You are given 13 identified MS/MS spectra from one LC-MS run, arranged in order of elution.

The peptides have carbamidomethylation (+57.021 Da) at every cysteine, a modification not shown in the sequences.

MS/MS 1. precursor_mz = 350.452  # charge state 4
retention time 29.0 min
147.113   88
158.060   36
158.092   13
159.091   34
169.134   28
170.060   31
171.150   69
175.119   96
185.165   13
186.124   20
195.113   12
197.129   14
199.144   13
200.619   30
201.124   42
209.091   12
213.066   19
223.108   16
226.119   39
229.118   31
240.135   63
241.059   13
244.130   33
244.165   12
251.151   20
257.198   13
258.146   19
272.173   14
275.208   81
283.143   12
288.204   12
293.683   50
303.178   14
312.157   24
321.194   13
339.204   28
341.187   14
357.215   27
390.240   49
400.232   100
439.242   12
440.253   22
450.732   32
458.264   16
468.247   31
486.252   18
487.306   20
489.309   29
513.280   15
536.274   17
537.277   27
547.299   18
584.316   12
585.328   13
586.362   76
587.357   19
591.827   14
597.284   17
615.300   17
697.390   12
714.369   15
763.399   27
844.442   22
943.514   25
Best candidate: VVEKVEEPVDKK (0.99)
Formula: C62H107N15O21
Calculated mass: 1397.7766 Da
Explained intensity: 36%
Observed mass: 1397.779 Da
Ions assigned:
- y1, 147.113
- a2, 171.150
- b2, 199.144
- y2-18, 257.198
- y2, 275.208
- y5^2, 293.683
- internal-PVD, 312.157
- internal-VEK-18, 339.204
- internal-VEK, 357.215
- y3, 390.240
- internal-PVDK, 440.253
- y4, 489.309
- y5, 586.362
- y10-18^2, 591.827
- y6-18, 697.390
- y7, 844.442
- y8, 943.514

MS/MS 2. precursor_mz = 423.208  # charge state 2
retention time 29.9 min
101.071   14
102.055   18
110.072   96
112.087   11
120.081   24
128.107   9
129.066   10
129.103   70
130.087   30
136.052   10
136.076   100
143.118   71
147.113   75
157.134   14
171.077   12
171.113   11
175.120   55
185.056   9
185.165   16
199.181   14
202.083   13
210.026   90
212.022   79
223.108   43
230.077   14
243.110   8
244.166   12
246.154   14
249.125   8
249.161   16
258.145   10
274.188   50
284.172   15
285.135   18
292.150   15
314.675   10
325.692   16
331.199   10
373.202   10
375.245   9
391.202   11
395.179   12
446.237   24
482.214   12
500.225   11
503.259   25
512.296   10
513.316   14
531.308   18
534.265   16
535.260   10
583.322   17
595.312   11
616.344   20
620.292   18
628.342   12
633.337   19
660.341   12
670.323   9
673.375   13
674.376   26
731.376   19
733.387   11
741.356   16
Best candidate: NDLNDVR (0.90)
Formula: C33H56N12O14
Calculated mass: 844.4039 Da
Explained intensity: 14%
Observed mass: 844.401 Da
Ions assigned:
- imm R-17, 112.087
- y1, 175.120
- a2, 202.083
- b2, 230.077
- y2, 274.188
- y4, 503.259
- y5, 616.344
- y6, 731.376

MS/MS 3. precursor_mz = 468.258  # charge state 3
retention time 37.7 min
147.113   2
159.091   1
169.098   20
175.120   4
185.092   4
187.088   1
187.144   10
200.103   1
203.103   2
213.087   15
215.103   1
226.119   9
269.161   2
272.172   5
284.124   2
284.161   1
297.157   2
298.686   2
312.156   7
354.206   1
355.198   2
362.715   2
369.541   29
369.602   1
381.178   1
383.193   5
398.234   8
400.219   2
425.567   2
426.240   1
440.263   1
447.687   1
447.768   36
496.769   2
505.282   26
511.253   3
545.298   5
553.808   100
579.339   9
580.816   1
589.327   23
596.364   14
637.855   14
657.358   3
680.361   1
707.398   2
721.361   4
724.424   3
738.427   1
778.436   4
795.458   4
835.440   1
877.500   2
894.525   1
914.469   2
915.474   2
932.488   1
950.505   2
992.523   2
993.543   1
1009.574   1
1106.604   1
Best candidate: GAPAPDVAQPARPR (0.99)
Formula: C60H99N21O18
Calculated mass: 1401.7477 Da
Explained intensity: 82%
Observed mass: 1401.752 Da
Ions assigned:
- internal-AP, 169.098
- y1, 175.120
- internal-PD-28, 185.092
- internal-AQ, 200.103
- internal-PD, 213.087
- internal-DV, 215.103
- b3, 226.119
- a4, 269.161
- y2, 272.172
- internal-APD, 284.124
- b4, 297.157
- y5^2, 298.686
- internal-PDV, 312.156
- y6-17^2, 354.206
- y6^2, 362.715
- internal-PAPD, 381.178
- internal-APDV, 383.193
- y7^2, 398.234
- y8^2, 447.768
- y9-17^2, 496.769
- y9^2, 505.282
- internal-PDVAQ, 511.253
- y10-17^2, 545.298
- y10^2, 553.808
- y5-17, 579.339
- y11-17^2, 580.816
- y11^2, 589.327
- y5, 596.364
- y12^2, 637.855
- y6-17, 707.398
- y6, 724.424
- y7-17, 778.436
- y7, 795.458
- y8-17, 877.500
- y8, 894.525
- y9-17, 992.523
- y10, 1106.604

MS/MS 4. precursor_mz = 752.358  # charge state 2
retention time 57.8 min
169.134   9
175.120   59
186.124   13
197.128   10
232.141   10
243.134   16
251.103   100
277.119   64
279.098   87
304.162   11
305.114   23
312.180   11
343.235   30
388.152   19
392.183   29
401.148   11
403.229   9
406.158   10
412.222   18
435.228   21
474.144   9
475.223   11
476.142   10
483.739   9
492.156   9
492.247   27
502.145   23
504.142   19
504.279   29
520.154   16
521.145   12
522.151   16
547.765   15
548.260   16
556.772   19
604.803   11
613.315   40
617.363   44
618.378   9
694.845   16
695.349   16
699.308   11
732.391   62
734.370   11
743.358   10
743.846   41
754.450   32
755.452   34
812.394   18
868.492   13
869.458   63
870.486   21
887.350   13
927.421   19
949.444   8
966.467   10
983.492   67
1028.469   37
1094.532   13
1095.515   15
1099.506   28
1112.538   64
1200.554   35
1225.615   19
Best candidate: DYLENHDITVER (0.99)
Formula: C64H98N18O24
Calculated mass: 1502.7001 Da
Explained intensity: 62%
Observed mass: 1502.701 Da
Ions assigned:
- y1, 175.120
- internal-LE, 243.134
- a2, 251.103
- b2, 279.098
- y2, 304.162
- b3, 392.183
- y3, 403.229
- y7^2, 435.228
- y8-17^2, 483.739
- y8^2, 492.247
- y4, 504.279
- y9-18^2, 547.765
- y9-17^2, 548.260
- y9^2, 556.772
- y10-17^2, 604.803
- y10^2, 613.315
- y5, 617.363
- y11^2, 694.845
- y11^2 13C, 695.349
- y6, 732.391
- precursor-18^2, 743.358
- precursor-17^2, 743.846
- y7, 869.458
- b7, 887.350
- y8-17, 966.467
- y8, 983.492
- y9-18, 1094.532
- y9-17, 1095.515
- y9, 1112.538
- b10, 1200.554
- y10, 1225.615

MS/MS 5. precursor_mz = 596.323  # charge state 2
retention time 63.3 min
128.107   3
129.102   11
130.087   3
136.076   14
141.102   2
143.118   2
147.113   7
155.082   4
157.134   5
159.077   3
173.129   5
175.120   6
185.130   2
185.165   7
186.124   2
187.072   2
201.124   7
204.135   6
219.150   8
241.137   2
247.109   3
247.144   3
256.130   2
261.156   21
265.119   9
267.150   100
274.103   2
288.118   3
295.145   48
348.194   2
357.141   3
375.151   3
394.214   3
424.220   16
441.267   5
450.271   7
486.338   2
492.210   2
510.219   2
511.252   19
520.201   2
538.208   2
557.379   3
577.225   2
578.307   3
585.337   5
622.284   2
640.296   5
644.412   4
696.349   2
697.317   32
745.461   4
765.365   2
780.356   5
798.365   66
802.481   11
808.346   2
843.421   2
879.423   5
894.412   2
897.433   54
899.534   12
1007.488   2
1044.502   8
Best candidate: EYPGTSAVLVR (0.90)
Formula: C53H86N14O17
Calculated mass: 1190.6295 Da
Explained intensity: 13%
Observed mass: 1190.631 Da
Ions assigned:
- imm Y, 136.076
- y1, 175.120
- a2, 265.119
- y9-18^2, 441.267
- y9^2, 450.271
- y4, 486.338
- y5, 557.379
- y6, 644.412
- y7, 745.461
- y8, 802.481
- y9, 899.534

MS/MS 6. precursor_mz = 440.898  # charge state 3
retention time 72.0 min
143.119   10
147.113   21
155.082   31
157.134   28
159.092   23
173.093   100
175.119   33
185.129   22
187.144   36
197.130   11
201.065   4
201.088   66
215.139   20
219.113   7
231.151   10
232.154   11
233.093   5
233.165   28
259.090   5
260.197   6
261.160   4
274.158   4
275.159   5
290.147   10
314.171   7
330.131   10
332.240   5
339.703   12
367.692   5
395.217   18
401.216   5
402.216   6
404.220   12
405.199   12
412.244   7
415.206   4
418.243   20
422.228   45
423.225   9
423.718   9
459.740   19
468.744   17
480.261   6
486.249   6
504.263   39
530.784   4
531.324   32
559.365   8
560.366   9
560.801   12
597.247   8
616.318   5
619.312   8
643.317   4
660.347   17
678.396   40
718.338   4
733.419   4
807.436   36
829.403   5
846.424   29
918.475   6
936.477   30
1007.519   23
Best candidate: AELAEEFLKDR (0.99)
Formula: C58H93N15O20
Calculated mass: 1319.6721 Da
Explained intensity: 60%
Observed mass: 1319.672 Da
Ions assigned:
- internal-LA-28, 157.134
- a2, 173.093
- y1, 175.119
- internal-LA, 185.129
- b2, 201.088
- internal-FL-28, 233.165
- internal-FL, 261.160
- y2, 290.147
- b3, 314.171
- internal-AEE, 330.131
- y5^2, 339.703
- y6-18^2, 395.217
- y3-17, 401.216
- y6^2, 404.220
- y3, 418.243
- y7-18^2, 459.740
- y7^2, 468.744
- y8^2, 504.263
- y4, 531.324
- y9^2, 560.801
- y10-18^2, 616.318
- y5, 678.396
- y6, 807.436
- y7-18, 918.475
- y7, 936.477
- y8, 1007.519

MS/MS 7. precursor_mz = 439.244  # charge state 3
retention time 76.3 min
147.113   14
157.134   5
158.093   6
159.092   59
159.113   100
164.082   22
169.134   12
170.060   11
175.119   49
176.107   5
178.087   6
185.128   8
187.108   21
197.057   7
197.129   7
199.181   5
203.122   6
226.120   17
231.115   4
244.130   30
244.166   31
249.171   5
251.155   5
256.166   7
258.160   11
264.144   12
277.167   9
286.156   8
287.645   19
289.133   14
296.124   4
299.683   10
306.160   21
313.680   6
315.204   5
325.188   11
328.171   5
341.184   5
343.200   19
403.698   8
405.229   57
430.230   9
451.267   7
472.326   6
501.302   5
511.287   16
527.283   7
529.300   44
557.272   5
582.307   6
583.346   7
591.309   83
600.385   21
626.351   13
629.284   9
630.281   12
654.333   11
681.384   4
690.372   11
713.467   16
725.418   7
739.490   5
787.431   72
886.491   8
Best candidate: SVDKVPVWVMR (0.99)
Formula: C60H98N16O15S
Calculated mass: 1314.7118 Da
Explained intensity: 68%
Observed mass: 1314.710 Da
Ions assigned:
- y1-17, 158.093
- imm W, 159.092
- a2, 159.113
- internal-VP-28, 169.134
- y1, 175.119
- b2, 187.108
- internal-VP, 197.129
- internal-VM-28, 203.122
- internal-VM, 231.115
- internal-DK, 244.130
- internal-VW-28, 258.160
- internal-VW, 286.156
- y4-17^2, 287.645
- y2-17, 289.133
- y2, 306.160
- b6^2, 313.680
- internal-VDK, 343.200
- y3, 405.229
- b4, 430.230
- a5, 501.302
- b5-18, 511.287
- b5, 529.300
- y4, 591.309
- b6, 626.351
- y5, 690.372
- b7, 725.418
- y6, 787.431
- y7, 886.491

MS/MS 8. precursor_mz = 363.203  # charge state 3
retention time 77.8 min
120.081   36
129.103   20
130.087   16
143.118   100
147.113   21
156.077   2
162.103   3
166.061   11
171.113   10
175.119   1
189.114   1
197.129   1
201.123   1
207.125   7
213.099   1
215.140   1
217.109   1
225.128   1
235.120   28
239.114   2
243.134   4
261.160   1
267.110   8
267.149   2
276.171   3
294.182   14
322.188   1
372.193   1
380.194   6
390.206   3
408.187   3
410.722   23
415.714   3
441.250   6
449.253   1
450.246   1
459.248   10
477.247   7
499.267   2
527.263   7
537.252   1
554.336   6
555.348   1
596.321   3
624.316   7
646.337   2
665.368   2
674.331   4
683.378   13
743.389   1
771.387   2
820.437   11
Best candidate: GLPHELFFK (0.99)
Formula: C54H78N12O12
Calculated mass: 1086.5862 Da
Explained intensity: 88%
Observed mass: 1086.587 Da
Ions assigned:
- imm F, 120.081
- y1-18, 129.103
- y1-17, 130.087
- a2, 143.118
- y1, 147.113
- b2, 171.113
- internal-PH-28, 207.125
- internal-EL-28, 215.140
- internal-PH, 235.120
- internal-HE-28, 239.114
- internal-EL, 243.134
- internal-LF, 261.160
- internal-HE, 267.110
- y2-18, 276.171
- y2, 294.182
- internal-ELF-18, 372.193
- internal-HEL, 380.194
- internal-ELF, 390.206
- y6^2, 410.722
- y3, 441.250
- y7-18^2, 450.246
- y7^2, 459.248
- internal-LPHE, 477.247
- internal-HELF, 527.263
- y4, 554.336
- internal-PHELF, 624.316
- y5-18, 665.368
- y5, 683.378
- internal-PHELFF, 771.387
- y6, 820.437

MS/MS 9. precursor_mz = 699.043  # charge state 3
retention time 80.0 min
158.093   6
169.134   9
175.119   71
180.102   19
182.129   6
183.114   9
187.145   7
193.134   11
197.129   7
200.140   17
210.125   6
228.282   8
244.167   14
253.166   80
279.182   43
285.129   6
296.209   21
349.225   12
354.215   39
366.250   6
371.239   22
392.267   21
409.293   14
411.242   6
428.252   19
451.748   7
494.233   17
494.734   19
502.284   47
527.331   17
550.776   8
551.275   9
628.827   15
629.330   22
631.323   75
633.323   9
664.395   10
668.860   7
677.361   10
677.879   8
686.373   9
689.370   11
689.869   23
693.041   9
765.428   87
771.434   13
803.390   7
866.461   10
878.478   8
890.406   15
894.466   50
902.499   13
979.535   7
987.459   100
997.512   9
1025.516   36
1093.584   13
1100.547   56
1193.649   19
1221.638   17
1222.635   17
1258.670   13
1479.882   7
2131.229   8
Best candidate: QVYYGIIADGIHTHPAALR (0.90)
Formula: C96H147N27O26
Calculated mass: 2094.1011 Da
Explained intensity: 22%
Observed mass: 2094.107 Da
Ions assigned:
- y1-17, 158.093
- y1, 175.119
- a2, 200.140
- b2-18, 210.125
- y8^2, 451.748
- y5, 527.331
- y6, 664.395
- y13-18^2, 677.361
- y13^2, 686.373
- precursor-18^3, 693.041
- y7, 765.428
- y15^2, 771.434
- y8, 902.499
- y12, 1258.670

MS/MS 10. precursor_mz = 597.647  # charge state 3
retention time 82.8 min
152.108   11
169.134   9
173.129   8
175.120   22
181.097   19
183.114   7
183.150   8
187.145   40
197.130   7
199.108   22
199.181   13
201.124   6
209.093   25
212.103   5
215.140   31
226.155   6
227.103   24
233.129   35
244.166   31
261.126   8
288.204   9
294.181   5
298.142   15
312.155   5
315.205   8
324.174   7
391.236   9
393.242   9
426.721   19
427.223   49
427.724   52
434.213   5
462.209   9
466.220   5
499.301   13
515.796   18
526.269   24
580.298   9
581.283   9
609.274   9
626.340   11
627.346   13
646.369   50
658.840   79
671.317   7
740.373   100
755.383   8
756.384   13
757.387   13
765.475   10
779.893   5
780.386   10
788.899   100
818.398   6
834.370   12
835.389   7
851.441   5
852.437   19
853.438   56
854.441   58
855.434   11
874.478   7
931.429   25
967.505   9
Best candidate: LTPYGNDRLDFPNIR (0.99)
Formula: C80H123N23O24
Calculated mass: 1789.9111 Da
Explained intensity: 41%
Observed mass: 1789.919 Da
Ions assigned:
- y1, 175.120
- a2, 187.145
- b2-18, 197.130
- b2, 215.140
- y2, 288.204
- b3-18, 294.181
- y4, 499.301
- y8^2, 515.796
- y13^3, 526.269
- y5, 646.369
- y11^2, 658.840
- y12^2, 740.373
- y13-18^2, 779.893
- y13-17^2, 780.386
- y13^2, 788.899
- y7, 874.478

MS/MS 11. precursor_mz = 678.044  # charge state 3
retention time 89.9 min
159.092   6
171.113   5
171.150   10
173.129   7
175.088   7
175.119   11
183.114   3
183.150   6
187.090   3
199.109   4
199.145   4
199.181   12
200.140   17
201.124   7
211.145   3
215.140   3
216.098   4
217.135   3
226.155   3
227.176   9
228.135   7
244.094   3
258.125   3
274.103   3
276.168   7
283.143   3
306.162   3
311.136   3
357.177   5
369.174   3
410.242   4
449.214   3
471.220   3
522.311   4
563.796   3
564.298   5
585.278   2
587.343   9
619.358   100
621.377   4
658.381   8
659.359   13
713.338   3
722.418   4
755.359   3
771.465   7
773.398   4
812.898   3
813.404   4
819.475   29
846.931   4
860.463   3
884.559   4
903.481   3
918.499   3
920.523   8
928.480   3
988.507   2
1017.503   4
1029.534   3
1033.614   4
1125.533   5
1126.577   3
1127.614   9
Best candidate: ILIFGVESGKQEQVLDTR (0.90)
Formula: C90H150N24O29
Calculated mass: 2031.1001 Da
Explained intensity: 12%
Observed mass: 2031.110 Da
Ions assigned:
- y1, 175.119
- a2, 199.181
- b2, 227.176
- y2, 276.168
- y14^2, 773.398
- y15^2, 846.931
- y7, 860.463
- y16^2, 903.481
- y8, 988.507
Probable second peptide in the scan: AWQQAAGASQLTPTVAYIR, 3+, precursor 678.03. Ions: b2 258.125, b5 585.278, y5 621.377, b7 713.338, y6 722.418, y7 819.475, y8 920.523, y9 1033.614

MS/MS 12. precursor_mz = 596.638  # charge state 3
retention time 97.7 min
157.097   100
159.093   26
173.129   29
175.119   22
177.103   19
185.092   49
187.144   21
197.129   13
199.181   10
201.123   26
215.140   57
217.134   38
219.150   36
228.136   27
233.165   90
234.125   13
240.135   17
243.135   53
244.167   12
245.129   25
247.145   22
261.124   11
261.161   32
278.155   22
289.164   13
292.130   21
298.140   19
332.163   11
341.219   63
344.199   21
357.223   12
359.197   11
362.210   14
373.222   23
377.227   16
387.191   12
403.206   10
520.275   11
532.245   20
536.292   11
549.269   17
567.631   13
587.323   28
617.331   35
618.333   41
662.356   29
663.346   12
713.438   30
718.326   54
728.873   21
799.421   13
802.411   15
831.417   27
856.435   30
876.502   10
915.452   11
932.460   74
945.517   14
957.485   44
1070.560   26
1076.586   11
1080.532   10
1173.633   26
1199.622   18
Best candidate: SPFGSLELTGHLGDVMK (0.99)
Formula: C79H126N20O25S
Calculated mass: 1786.8924 Da
Explained intensity: 35%
Observed mass: 1786.892 Da
Ions assigned:
- a2, 157.097
- b2, 185.092
- y2-17, 261.124
- y2, 278.155
- internal-FGS, 292.130
- b3, 332.163
- y3, 377.227
- internal-GSLE, 387.191
- y5-17, 532.245
- y5, 549.269
- y16^3, 567.631
- y6, 662.356
- y14^2, 728.873
- y7, 799.421
- y15^2, 802.411
- b8, 831.417
- y8, 856.435
- b9, 932.460
- y9, 957.485
- y10, 1070.560
- y11, 1199.622
Probable second peptide in the scan: IEINFPAEYPFKPPK, 3+, precursor 597.32. Ions: b2 243.135, y2 244.167, y3 341.219, b5 617.331, y6 713.438, y7 876.502, y9 1076.586, y10 1173.633

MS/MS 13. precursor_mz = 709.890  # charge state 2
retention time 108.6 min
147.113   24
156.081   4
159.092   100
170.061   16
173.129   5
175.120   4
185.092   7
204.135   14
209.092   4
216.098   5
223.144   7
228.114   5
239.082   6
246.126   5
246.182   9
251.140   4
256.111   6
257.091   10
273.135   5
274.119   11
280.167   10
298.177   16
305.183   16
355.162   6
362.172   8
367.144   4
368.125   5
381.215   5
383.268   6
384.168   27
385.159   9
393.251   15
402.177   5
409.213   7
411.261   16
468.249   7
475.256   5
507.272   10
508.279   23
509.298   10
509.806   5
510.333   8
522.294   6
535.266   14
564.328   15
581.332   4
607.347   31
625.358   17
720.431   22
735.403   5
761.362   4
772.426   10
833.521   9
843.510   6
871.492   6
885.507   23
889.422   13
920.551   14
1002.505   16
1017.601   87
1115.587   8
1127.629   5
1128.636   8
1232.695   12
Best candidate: WSQPSLIVDFVK (0.99)
Formula: C68H103N15O18
Calculated mass: 1417.7606 Da
Explained intensity: 64%
Observed mass: 1417.765 Da
Ions assigned:
- y1, 147.113
- imm W, 159.092
- internal-PS, 185.092
- internal-SQ, 216.098
- a2, 246.126
- y2, 246.182
- b2-18, 256.111
- b2, 274.119
- internal-PSL-18, 280.167
- internal-PSL, 298.177
- internal-VDF, 362.172
- b3-18, 384.168
- y3, 393.251
- b3, 402.177
- internal-PSLI, 411.261
- internal-IVDF, 475.256
- y4, 508.279
- internal-PSLIV, 510.333
- y10-18^2, 564.328
- y5, 607.347
- internal-PSLIVD, 625.358
- y6, 720.431
- y7, 833.521
- y8, 920.551
- y9, 1017.601
- y10-17, 1128.636
- y11, 1232.695

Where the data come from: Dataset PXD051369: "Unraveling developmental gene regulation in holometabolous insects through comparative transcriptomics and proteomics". The biological material was derived from Bombyx mori. Digest: trypsin. Precursors were fragmented using HCD; instrument: Orbitrap Exploris 480.